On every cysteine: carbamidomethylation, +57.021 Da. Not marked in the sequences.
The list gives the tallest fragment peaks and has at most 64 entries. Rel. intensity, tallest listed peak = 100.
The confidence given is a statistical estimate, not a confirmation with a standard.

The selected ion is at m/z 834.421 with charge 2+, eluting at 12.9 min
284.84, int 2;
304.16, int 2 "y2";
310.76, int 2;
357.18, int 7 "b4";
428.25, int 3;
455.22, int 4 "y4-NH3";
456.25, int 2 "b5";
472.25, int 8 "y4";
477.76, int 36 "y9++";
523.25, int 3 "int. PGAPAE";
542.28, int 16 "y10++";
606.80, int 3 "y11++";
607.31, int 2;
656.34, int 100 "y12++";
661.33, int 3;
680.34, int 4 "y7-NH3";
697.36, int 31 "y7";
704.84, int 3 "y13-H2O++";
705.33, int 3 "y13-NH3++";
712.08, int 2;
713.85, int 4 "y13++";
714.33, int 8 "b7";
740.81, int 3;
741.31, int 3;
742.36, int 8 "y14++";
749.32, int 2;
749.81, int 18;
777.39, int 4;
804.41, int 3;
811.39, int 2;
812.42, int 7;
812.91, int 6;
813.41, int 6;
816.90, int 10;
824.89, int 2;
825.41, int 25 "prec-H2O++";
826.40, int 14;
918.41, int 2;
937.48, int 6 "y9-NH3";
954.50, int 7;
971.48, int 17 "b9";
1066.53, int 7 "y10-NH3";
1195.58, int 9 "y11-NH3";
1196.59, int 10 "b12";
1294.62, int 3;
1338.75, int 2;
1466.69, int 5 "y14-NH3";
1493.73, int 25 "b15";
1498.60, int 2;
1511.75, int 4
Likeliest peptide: LAGDVEETRPGAPAER 0.99
Explained intensity: 75%; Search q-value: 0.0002; Order not fixed by the main ion series: L1-A2, T8-R9, P10-A12, P13-A14

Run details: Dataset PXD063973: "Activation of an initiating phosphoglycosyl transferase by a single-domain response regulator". Derived from Myxococcus xanthus DK 1622. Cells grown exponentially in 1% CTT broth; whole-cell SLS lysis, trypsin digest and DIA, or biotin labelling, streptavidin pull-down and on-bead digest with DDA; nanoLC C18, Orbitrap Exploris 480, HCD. Conditions of this sample: strain: DK1622 background; material: cells. Digestion protease: trypsin. MS/MS on Orbitrap Exploris 480, fragmentation by HCD.